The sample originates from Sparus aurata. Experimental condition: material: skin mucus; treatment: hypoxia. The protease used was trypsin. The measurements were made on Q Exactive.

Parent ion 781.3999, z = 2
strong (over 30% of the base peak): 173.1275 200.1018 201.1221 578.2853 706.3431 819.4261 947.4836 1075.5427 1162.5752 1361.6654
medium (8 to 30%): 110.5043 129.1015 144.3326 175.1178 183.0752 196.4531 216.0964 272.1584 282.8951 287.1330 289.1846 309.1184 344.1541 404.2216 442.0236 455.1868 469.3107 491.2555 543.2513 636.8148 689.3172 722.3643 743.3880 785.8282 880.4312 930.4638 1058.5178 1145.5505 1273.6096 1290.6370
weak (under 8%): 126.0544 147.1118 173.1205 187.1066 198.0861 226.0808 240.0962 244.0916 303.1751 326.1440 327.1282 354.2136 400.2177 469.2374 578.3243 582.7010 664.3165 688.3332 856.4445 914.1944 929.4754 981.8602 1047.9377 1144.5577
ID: TVAQSQQIQSSTQR
Confidence: 99%
PTMs: none; Chemical formula: C62H108N22O25; Calculated mass: 1560.7856 Da; Bond coverage: 12 of 13; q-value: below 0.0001; Protein's organism: Sparus aurata; Stretches of unproven order: T1-V2
Interpreted peaks: 173.1275 a2, 175.1178 y1, 198.0861 internal QS-H2O, 200.1018 internal AQ, 201.1221 b2, 216.0964 internal QS, 272.1584 b3, 287.1330 internal AQS, 303.1751 y2, 326.1440 internal QSQ-H2O, 344.1541 internal QSQ, 400.2177 b4, 404.2216 y3, 469.2374 b5-H2O, 491.2555 y4, 578.2853 y5, 636.8148 y11-H2O^2, 688.3332 y6-H2O, 689.3172 y6-NH3, 706.3431 y6, 722.3643 y13-NH3^2, 819.4261 y7, 856.4445 b8, 929.4754 y8-H2O, 930.4638 y8-NH3, 947.4836 y8, 1058.5178 y9-NH3, 1075.5427 y9, 1144.5577 y10-H2O, 1145.5505 y10-NH3, 1162.5752 y10, 1273.6096 y11-NH3, 1290.6370 y11, 1361.6654 y12